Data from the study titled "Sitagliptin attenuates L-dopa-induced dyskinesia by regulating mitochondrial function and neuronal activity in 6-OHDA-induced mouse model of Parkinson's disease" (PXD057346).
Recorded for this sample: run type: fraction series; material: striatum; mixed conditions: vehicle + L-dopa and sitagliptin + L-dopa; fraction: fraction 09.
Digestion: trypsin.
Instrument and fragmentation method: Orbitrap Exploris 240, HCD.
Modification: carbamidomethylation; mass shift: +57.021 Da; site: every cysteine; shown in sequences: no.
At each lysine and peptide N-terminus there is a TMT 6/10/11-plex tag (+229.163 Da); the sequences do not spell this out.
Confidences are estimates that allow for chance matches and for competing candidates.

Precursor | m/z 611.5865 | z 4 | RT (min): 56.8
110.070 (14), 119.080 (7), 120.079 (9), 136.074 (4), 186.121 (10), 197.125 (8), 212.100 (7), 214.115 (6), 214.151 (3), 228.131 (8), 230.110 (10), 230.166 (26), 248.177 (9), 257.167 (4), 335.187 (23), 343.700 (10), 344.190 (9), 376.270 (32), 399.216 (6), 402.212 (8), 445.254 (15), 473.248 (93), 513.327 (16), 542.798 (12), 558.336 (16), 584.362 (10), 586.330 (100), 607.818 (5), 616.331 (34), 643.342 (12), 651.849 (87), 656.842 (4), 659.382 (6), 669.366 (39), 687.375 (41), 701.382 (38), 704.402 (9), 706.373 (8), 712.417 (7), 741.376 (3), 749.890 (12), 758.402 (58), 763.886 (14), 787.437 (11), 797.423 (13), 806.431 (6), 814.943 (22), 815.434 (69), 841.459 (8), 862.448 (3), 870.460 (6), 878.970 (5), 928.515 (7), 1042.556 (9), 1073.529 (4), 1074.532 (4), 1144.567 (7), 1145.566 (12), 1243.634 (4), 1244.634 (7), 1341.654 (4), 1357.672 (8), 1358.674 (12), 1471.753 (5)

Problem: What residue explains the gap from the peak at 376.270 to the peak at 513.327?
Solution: Spacing 137.057 -> histidine (H), residue mass 137.059.

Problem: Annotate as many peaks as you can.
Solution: 376.270 y1+ +K; 513.327 y2+ +H; 257.167 y2++; 584.362 y3+ +A; 712.417 y4+ +Q; 841.459 y5+ +E; 542.798 y7++ +SR; 616.331 y8++ +F; 651.849 y9++ +A; 701.382 y10++ +V; 758.402 y11++ +N; 814.943 y12++ +L; 878.970 y13++ +Q; 402.212 b2+ +DG; 473.248 b3+ +A; 586.330 b4+ +L; 687.375 b5+ +T; 815.434 b6+ +Q; 928.515 b7+ +L; 1042.556 b8+ +N; 607.818 y8-NH3++; 749.890 y11-NH3++; 806.431 y12-NH3++; 870.460 y13-NH3++; 669.366 b5-H2O+; 797.423 b6-H2O+; 445.254 a3+; 558.336 a4+; 659.382 a5+; 787.437 a6+; 186.121 int(NV-CO); 212.100 int(TQ-H2O); 214.115 int(NV); 228.131 int(LN); 230.110 int(TQ); 110.070 H immonium; 120.079 F immonium; 230.166 cleaved tag

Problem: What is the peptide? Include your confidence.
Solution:
  DGALTQLNVAFSREQAHK | 0.99

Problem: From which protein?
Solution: NADPH--cytochrome P450 reductase (Por, P37040), residues 585 to 602.

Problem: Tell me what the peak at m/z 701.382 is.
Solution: m/z 701.382 represents y10++, namely the last 10 residues (VAFSREQAHK), charge 2+.